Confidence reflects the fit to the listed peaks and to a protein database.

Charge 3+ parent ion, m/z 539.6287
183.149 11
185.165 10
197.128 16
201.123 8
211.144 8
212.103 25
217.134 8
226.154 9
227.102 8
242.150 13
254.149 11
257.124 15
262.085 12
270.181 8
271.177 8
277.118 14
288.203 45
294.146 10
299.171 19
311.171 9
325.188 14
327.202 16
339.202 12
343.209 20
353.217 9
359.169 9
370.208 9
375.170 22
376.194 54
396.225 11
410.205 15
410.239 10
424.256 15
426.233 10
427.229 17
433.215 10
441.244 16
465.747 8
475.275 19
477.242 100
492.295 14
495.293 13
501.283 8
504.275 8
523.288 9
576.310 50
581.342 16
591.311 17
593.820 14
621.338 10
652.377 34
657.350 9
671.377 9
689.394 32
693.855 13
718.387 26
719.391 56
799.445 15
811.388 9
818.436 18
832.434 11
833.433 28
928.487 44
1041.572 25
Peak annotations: 376.194 y4, 477.242 y5, 576.310 y6, 689.394 y7, 818.436 y8, 581.342 b5, 652.377 b6, 799.445 b7, 928.487 b8, 1041.572 b9, 359.169 y4-NH3, 671.377 y7-H2O, 325.188 int NPL, 339.202 int PLQ, 410.239 int PLQA
Proposed peptide: KNPLQAFELVTGGSR
Chance of being right: 0.99
Formula: C71H117N21O22; Precursor error: -2.4 ppm; Share of listed intensity explained: 38%; Cleavages seen: 7 of 14; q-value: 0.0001; Species: Chlorobaculum tepidum; Neutral mass: 1615.864 Da; Residues whose order the peaks leave open: K1-Q5, G12-R15

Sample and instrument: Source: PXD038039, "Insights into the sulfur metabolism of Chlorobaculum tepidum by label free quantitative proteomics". The origin of the sample is Chlorobaculum tepidum TLS. Sample details: material: whole cell lysate; time: 20 hours post incubation. The digesting enzyme was trypsin. Method used for fragmentation: HCD.